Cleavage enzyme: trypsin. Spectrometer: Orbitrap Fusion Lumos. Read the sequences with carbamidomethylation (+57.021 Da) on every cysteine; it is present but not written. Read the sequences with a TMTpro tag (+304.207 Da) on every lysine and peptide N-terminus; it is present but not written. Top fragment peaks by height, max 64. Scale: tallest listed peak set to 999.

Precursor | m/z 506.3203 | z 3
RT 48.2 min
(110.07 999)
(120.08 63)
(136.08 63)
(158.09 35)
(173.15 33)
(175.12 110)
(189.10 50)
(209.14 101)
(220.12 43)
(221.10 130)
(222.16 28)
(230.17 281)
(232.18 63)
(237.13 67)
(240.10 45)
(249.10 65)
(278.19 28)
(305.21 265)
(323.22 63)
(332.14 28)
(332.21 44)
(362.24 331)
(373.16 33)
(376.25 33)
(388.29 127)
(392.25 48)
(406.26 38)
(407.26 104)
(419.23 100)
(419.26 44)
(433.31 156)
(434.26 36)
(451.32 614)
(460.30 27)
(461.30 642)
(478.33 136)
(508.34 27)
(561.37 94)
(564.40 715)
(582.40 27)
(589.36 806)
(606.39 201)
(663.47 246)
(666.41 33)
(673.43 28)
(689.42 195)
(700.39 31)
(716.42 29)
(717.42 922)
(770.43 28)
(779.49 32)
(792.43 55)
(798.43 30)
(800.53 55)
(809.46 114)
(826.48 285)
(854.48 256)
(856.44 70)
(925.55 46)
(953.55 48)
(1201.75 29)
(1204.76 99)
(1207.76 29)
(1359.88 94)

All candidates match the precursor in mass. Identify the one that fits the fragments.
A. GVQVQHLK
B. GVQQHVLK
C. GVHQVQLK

Answer: B
Totals of matched b and y ions: 6 for A, 10 for B and 6 for C.

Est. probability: 0.99
Explained peaks: 451.32 is y(1) +K; 564.40 is y(2) +L; 663.47 is y(3) +V; 800.53 is y(4) +H; 362.24 is b(1) +G; 461.30 is b(2) +V; 589.36 is b(3) +Q; 717.42 is b(4) +Q; 854.48 is b(5) +H; 953.55 is b(6) +V; 700.39 is b(4)-NH3; 419.23 is b(5)-NH3^2+; 433.31 is a(2); 561.37 is a(3); 689.42 is a(4); 826.48 is a(5); 925.55 is a(6); 209.14 is internal HV-CO; 237.13 is internal HV; 110.07 is imm(H); 305.21 is whole tag